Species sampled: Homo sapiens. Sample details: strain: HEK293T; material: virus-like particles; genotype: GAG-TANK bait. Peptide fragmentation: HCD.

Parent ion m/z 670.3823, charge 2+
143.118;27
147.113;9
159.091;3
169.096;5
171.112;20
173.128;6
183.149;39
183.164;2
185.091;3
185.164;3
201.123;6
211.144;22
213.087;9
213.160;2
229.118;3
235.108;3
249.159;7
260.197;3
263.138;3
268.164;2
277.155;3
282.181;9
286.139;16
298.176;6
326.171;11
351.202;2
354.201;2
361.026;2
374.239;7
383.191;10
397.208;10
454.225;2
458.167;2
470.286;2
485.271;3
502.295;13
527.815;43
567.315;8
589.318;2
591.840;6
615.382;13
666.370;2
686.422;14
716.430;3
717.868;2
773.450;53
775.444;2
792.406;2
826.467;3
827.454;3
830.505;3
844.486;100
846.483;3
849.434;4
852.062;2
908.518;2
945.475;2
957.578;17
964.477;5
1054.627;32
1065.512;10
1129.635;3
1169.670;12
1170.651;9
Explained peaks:
m/z 147.11: y1 +K
m/z 260.20: y2 +L
m/z 374.24: y3 +N
m/z 502.30: y4 +Q
m/z 615.38: y5 +I
m/z 686.42: y6 +A
m/z 773.45: y7 +S
m/z 844.49: y8 +A
m/z 957.58: y9 +I
m/z 1054.63: y10 +P
m/z 527.82: y10²⁺
m/z 171.11: b2 +GI
m/z 286.14: b3 +D
m/z 383.19: b4 +P
m/z 567.32: b6 +IA
m/z 485.27: y4-NH3
m/z 826.47: y8-H2O
m/z 827.45: y8-NH3
m/z 470.29: y9-H2O²⁺
m/z 143.12: a2
m/z 183.15: internal PI-CO
m/z 185.09: internal DP-CO
m/z 201.12: internal ID-CO
m/z 211.14: internal PI
m/z 213.09: internal DP
m/z 229.12: internal ID
m/z 282.18: internal PIA
m/z 326.17: internal IDP
m/z 397.21: internal DPIA
Likeliest peptide: GIDPIASAIQNLK
Confidence: confident, 99%
Molecular formula: C59H102N16O19
Mass error: -0.5 ppm
Source protein: TRAF family member-associated NF-kappa-B activator (TANK, Q92844)
Position in protein: 292-304
Stretches of unproven order: G1-I2